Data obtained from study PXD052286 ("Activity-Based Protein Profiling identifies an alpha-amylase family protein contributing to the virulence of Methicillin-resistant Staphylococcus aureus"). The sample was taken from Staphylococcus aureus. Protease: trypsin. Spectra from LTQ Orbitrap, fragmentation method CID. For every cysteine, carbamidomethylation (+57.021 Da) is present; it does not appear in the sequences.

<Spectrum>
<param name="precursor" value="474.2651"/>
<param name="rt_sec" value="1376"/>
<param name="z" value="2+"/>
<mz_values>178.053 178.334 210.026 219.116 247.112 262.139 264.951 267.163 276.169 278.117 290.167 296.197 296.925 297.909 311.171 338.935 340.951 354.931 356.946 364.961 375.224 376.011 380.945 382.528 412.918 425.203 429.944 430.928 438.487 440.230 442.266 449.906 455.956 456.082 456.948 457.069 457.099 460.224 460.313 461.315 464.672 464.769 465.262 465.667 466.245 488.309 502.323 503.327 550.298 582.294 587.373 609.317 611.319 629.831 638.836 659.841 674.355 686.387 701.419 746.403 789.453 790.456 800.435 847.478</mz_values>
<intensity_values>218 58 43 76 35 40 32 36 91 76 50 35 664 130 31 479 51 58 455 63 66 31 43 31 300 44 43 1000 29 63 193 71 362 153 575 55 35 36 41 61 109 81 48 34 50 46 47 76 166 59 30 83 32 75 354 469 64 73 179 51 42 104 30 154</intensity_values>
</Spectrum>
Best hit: M[Oxidation]VNVILDK - fairly confident
Modifications: oxidation on M1; Precursor mass error: -0.1 ppm; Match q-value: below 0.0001; Measured neutral mass: 946.516 Da
Explained peaks: 262.139 y2+; 375.224 y3+; 488.309 y4+; 587.373 y5+; 701.419 y6+; 247.112 b2+; 460.224 b4+; 686.387 b6+; 219.116 a2+; 442.266 precursor-CH4SO++; 465.262 precursor-H2O++